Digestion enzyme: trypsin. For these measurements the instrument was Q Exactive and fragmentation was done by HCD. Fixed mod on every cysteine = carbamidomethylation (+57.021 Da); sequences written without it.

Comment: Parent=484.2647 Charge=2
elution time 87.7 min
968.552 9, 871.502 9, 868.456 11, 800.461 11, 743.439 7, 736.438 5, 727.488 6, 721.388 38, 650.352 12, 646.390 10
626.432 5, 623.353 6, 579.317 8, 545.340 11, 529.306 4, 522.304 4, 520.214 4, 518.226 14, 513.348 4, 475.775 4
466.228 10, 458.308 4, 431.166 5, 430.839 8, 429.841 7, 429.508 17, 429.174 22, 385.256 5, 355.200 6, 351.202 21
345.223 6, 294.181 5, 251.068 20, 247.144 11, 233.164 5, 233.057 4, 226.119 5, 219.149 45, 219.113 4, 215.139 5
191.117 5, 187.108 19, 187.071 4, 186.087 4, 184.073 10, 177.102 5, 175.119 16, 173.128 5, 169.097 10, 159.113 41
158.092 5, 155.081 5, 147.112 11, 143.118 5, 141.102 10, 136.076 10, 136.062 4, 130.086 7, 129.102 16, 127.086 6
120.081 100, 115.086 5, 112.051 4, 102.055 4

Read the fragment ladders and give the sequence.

Precursor (2+) at m/z 484.2647: neutral mass 966.515 Da.

y series from the C-terminal end, starting value H2O + H+ (19.018):
y1 147.112: +128.094 = K
y2 294.181: +147.069 = F
y3 351.202: +57.021 = G
y4 466.228: +115.026 = D
y5 579.317: +113.089 = L/I
y6 650.352: +71.035 = A
y7 721.388: +71.036 = A
y8 868.456: +147.068 = F
MH+ minus the last y ion: 99.07 = V

The matched peptide is VFAALDGFK, calculated mass 966.517 Da. The mass differences alone cannot distinguish L from I.

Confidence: very strong
Fragment matches:
ion	m/z
imm F	120.081
y1-H2O	129.102
y1-NH3	130.086
y1	147.112
a2	219.149
b2	247.144
y2	294.181
y3	351.202
y4	466.228
y5	579.317
y6	650.352
y7	721.388
y8	868.456